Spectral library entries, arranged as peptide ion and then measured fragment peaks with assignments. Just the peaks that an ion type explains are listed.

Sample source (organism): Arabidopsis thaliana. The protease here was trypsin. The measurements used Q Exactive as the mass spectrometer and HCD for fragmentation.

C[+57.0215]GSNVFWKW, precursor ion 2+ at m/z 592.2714
- mz 84.081 intens 93 "imm. K-NH3"
- mz 120.080 intens 21 "imm. F"
- mz 133.043 intens 58 "a1"
- mz 159.092 intens 75 "imm. W"
- mz 218.059 intens 40 "b2"
- mz 305.091 intens 40 "b3"
- mz 315.181 intens 55 "y2-H2O"
- mz 333.191 intens 100 "y2"
- mz 419.133 intens 20 "b4"
- mz 501.181 intens 23 "b5-NH3"
- mz 518.206 intens 29 "b5"
- mz 519.270 intens 31 "y3"
- mz 666.335 intens 18 "y4"
Probability correct: 99%

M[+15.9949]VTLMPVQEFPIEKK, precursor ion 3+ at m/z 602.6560
- mz 129.102 intens 32 "y1-H2O"
- mz 219.116 intens 69 "a2"
- mz 247.110 intens 33 "b2"
- mz 275.207 intens 31 "y2"
- mz 307.698 intens 12 "y5(2+)"
- mz 325.188 intens 16 "int PVQ"
- mz 330.148 intens 17 "b3-H2O"
- mz 340.186 intens 27 "int PIE"
- mz 348.159 intens 16 "b3"
- mz 404.252 intens 13 "y3"
- mz 443.231 intens 22 "b4-H2O"
- mz 461.241 intens 18 "b4"
- mz 468.281 intens 19 "int PIEK"
- mz 501.268 intens 14 "y8-NH3(2+)"
- mz 528.285 intens 27 "b5-CH4SO"
- mz 592.279 intens 53 "b5"
- mz 607.846 intens 35 "y10(2+)"
- mz 614.386 intens 100 "y5"
- mz 673.362 intens 25 "y11(2+)"
- mz 761.454 intens 42 "y6"
- mz 890.489 intens 27 "y7"
- mz 1001.532 intens 49 "y8-NH3"
- mz 1018.559 intens 23 "y8"
- mz 1117.614 intens 13 "y9"
- mz 1214.672 intens 39 "y10"
Probability correct: 99%